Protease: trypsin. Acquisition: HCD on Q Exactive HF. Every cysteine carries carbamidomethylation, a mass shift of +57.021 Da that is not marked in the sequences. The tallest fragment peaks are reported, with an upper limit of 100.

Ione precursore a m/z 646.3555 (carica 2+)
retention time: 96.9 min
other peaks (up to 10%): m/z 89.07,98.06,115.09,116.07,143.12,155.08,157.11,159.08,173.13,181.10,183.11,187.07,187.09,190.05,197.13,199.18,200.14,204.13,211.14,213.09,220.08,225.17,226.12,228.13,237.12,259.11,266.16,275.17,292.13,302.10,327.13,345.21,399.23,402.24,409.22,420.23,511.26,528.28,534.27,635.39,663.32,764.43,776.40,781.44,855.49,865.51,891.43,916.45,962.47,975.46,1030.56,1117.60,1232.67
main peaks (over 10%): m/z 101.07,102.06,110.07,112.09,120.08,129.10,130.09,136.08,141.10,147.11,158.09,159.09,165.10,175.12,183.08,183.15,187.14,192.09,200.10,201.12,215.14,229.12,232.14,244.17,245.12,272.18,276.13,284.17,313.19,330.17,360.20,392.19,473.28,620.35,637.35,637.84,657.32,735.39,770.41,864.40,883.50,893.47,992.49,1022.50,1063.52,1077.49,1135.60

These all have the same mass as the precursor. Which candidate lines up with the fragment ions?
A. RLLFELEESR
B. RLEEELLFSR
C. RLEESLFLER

B

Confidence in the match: 0.99
Identified fragments: immonium E (102.06) | immonium R-NH3 (112.09) | immonium F (120.08) | y1-H2O (157.11) | y1-NH3 (158.09) | y1 (175.12) | y2-NH3 (245.12) | y3-NH3 (392.19) | b3 (399.23) | y3 (409.22) | b4-NH3 (511.26) | b4 (528.28) | y5 (635.39) | precursor-H2O²⁺ (637.35) | precursor-NH3²⁺ (637.84) | b5 (657.32) | y6 (764.43) | b6 (770.41) | a7 (855.49) | b7 (883.50) | y7 (893.47) | y8 (1022.50) | b8 (1030.56) | b9 (1117.60) | y9 (1135.60)